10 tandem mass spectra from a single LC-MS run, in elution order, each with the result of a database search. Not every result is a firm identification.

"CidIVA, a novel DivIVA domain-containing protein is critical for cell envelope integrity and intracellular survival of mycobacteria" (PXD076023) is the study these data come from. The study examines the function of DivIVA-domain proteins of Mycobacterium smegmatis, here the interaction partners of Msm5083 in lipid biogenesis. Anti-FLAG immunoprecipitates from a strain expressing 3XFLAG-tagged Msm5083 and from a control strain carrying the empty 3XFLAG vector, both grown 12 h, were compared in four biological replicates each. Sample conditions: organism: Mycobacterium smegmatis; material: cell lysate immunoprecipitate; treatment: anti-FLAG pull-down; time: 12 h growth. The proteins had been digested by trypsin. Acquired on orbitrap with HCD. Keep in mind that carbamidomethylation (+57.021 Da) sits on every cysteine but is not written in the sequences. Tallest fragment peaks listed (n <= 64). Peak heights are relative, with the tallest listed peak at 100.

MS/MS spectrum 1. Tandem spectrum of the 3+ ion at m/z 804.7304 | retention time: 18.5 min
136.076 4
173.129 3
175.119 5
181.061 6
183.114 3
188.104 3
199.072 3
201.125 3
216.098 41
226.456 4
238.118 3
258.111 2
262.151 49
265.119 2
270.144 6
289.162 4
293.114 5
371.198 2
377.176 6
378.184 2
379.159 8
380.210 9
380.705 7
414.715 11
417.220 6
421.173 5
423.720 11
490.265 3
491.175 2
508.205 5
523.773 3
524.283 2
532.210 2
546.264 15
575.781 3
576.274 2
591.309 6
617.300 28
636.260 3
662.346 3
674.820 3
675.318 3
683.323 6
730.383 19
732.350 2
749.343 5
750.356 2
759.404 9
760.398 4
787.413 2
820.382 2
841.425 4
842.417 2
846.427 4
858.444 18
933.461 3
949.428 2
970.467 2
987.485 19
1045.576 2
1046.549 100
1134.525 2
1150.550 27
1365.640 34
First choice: no confident match

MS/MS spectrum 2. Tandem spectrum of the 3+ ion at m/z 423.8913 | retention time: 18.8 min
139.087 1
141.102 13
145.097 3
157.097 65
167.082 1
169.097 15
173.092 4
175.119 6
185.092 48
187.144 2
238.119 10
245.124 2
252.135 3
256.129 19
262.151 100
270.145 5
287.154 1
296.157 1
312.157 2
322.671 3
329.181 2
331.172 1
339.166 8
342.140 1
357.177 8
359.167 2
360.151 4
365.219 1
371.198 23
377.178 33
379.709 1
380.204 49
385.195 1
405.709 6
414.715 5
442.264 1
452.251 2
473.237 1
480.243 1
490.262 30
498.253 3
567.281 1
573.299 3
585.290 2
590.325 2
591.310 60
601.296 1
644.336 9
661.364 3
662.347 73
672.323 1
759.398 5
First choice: LAFATSSLTDSR as its M+1 isotope 55%; else LAFATSSTLDSR as its M+1 isotope 10%
Peak assignments, assuming the first: [(175.119, "y1"), (262.151, "y2"), (377.178, "y3"), (296.157, "y5++"), (591.310, "b6"), (245.124, "y2-NH3"), (359.167, "y3-H2O"), (360.151, "y3-NH3"), (287.154, "y5-H2O++"), (573.299, "b6-H2O")]

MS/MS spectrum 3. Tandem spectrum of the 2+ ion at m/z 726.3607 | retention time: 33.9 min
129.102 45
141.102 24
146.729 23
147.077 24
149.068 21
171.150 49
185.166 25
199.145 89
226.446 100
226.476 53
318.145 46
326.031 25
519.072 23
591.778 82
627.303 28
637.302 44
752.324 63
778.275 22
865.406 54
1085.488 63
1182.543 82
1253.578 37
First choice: VVAPGYIDTEMTR 99%
Theoretical neutral mass: 1450.7126 Da | Bond coverage: 6 of 12 | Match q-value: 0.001 | Order not shown by the fragments: G5-Y6, T9-R13
Peak assignments: [(637.302, "y5"), (752.324, "y6"), (865.406, "y7"), (1085.488, "y9"), (1182.543, "y10"), (591.778, "y10++"), (1253.578, "y11"), (627.303, "y11++"), (199.145, "b2"), (171.150, "a2"), (318.145, "internal-PGY")]

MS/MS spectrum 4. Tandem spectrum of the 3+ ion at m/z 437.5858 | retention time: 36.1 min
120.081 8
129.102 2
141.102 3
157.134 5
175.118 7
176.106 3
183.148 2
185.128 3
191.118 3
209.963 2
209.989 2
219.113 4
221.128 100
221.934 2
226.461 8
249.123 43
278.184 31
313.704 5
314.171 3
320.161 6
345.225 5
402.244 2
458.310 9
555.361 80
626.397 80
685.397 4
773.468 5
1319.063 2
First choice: ALELQAPSVVQR 30%; else KQLKGAPM(ox)PAPR as its M+1 isotope 5%
Peak assignments, assuming the first: [(175.118, "y1"), (402.244, "y3"), (685.397, "y6"), (185.128, "b2"), (314.171, "b3"), (157.134, "a2")]

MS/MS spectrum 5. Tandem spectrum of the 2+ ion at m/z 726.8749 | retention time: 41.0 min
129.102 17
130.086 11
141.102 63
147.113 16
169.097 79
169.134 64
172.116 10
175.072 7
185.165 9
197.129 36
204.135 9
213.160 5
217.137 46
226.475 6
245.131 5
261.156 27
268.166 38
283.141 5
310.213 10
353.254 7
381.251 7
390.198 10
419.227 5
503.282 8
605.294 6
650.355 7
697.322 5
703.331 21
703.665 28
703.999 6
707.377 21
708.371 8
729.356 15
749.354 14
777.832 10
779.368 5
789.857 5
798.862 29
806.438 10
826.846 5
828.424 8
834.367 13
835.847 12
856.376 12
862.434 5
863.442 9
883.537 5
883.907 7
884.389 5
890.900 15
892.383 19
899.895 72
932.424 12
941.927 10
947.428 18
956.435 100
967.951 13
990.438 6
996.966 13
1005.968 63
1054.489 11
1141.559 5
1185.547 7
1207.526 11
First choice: KNMICVGFLEGGK 90%
Theoretical neutral mass: 1451.7265 Da | Bond coverage: 8 of 12 | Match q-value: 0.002 | Order not shown by the fragments: K1-C5
Peak assignments: [(147.113, "y1"), (204.135, "y2"), (261.156, "y3"), (390.198, "y4"), (503.282, "y5"), (650.355, "y6"), (707.377, "y7"), (806.438, "y8"), (129.102, "y1-H2O"), (130.086, "y1-NH3")]

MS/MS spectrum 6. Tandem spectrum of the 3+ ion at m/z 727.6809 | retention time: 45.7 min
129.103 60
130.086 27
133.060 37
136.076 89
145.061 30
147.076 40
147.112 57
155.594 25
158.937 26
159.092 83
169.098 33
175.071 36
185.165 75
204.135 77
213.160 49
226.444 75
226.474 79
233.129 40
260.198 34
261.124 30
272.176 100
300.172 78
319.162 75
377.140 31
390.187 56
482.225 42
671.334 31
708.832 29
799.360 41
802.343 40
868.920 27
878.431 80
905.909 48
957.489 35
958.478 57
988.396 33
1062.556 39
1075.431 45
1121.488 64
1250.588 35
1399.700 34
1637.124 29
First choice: WLAPYTGSAIGQHWMYN(deam)GK 90%
Theoretical neutral mass: 2180.0149 Da | Bond coverage: 7 of 18 | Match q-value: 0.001 | Order not shown by the fragments: W1-L2, P4-I10, G11-M15
Peak assignments: [(147.112, "y1"), (204.135, "y2"), (319.162, "y3"), (482.225, "y4"), (1121.488, "y9"), (905.909, "y16++"), (300.172, "b2"), (129.103, "y1-H2O"), (130.086, "y1-NH3"), (272.176, "a2"), (136.076, "imm Y"), (159.092, "imm W")]

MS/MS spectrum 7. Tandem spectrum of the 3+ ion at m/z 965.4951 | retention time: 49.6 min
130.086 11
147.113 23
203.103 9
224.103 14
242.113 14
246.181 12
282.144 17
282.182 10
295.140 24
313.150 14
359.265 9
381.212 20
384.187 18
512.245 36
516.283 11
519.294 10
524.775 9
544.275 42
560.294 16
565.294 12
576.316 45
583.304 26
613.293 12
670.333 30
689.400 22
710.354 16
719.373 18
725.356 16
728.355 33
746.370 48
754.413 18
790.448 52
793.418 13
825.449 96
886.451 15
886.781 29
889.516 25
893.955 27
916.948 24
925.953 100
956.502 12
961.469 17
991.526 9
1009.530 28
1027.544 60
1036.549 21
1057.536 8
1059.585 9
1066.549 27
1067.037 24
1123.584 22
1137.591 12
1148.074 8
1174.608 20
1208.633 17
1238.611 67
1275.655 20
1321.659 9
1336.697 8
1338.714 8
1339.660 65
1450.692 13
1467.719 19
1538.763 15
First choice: not identified

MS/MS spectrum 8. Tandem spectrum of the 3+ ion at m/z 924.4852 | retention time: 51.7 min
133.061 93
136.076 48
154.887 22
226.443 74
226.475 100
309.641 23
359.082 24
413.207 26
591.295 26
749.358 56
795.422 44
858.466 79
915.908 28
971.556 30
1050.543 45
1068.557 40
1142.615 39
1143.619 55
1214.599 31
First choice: VPTDPATISVSMVTTQGNIGLQLDNAK as its M+1 isotope 60%
Peak assignments: [(858.466, "y8"), (971.556, "y9"), (1142.615, "y11"), (413.207, "b4"), (795.422, "b8"), (1068.557, "b11"), (1050.543, "b11-H2O"), (1143.619, "y11 M+1")]

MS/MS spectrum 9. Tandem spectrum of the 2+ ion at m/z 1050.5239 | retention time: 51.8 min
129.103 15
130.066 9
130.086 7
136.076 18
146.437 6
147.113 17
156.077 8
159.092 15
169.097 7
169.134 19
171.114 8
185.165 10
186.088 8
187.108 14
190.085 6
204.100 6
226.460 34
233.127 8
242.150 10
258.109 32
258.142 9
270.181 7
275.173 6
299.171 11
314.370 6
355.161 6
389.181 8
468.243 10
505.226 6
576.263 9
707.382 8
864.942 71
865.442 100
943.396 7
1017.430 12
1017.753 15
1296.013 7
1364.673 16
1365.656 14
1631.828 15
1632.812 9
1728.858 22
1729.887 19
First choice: AADLPPAVGVLVEYQ(deam)AGDADK 60%; else AADLPPAVGVLVEYQAGDADK as its M+1 isotope 20%
Peak assignments, assuming the first: [(147.113, "y1"), (505.226, "y5"), (576.263, "y6"), (1365.656, "y13"), (1632.812, "y16"), (865.442, "y17++"), (258.109, "b3"), (468.243, "b5"), (129.103, "y1-H2O"), (130.086, "y1-NH3"), (270.181, "internal-GVL"), (136.076, "imm Y")]

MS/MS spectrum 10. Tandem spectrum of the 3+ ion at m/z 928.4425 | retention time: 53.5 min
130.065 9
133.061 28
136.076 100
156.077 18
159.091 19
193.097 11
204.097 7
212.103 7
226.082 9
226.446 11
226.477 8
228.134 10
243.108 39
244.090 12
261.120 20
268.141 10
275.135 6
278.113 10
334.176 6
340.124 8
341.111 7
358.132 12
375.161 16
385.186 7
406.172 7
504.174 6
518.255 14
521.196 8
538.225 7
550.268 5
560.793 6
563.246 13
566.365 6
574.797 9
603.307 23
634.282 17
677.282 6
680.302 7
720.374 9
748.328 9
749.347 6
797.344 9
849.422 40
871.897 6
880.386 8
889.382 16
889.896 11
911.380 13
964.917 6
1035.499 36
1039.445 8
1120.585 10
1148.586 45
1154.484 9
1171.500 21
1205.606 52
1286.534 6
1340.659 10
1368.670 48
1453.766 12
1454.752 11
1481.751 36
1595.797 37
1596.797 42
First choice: Q(-nh3)RPGQGLEWIGMTHPNSGSTNYNQK 25%; else QRPGQ(-nh3)GLEWIGMTHPNSGSTNYNQK 10%
Peak assignments, assuming the first: [(268.141, "b2"), (550.268, "b5"), (720.374, "b7"), (849.422, "b8"), (1035.499, "b9"), (518.255, "b9++"), (1148.586, "b10"), (574.797, "b10++"), (1205.606, "b11"), (603.307, "b11++"), (1120.585, "a10"), (243.108, "internal-GQG"), (406.172, "internal-YNQ"), (136.076, "imm Y"), (159.091, "imm W")]